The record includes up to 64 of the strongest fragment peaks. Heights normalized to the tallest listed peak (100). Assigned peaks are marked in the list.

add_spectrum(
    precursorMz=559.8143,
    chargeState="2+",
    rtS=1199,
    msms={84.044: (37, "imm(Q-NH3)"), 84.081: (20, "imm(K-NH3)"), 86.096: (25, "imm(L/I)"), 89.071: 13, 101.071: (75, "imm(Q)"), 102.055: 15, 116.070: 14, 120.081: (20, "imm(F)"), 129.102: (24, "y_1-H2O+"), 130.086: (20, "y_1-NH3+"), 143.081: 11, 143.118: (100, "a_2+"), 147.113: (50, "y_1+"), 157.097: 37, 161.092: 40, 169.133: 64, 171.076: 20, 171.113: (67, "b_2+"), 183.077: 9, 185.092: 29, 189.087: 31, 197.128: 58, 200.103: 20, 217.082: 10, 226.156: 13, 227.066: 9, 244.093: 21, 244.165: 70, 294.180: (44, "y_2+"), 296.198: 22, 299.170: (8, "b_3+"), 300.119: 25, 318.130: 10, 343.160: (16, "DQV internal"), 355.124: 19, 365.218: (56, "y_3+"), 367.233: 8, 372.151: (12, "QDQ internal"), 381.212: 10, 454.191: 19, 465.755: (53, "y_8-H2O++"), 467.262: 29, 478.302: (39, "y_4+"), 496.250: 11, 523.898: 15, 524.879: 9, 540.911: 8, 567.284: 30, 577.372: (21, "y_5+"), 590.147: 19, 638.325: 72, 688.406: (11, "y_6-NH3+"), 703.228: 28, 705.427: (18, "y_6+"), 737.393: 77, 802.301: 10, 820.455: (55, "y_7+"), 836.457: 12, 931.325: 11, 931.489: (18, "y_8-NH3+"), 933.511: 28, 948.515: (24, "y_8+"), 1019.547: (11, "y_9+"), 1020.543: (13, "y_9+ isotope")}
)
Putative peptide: VAQDQVLAFK - secure
PTMs: none | Formula: C51H83N13O15 | Theoretical neutral mass: 1117.6132 Da | Mass error: +0.8 ppm | Share of listed intensity explained: 47% | Cleavages seen: 9 of 9 | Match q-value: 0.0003 | Precursor neutral mass: 1117.614 Da | Residues whose order the peaks leave open: none

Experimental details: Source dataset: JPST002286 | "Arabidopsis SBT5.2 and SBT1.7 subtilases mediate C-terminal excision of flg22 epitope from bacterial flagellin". Sample details: organism: Arabidopsis thaliana; strain: Columbia; material: native 2D gel piece of submerged culture medium; genotype: wild type; medium: B5 liquid medium with 1% sucrose; extract: in-gel Lys-C/trypsin digest. Proteins were proteolysed with trypsin. MS/MS on Q Exactive, fragmentation by HCD.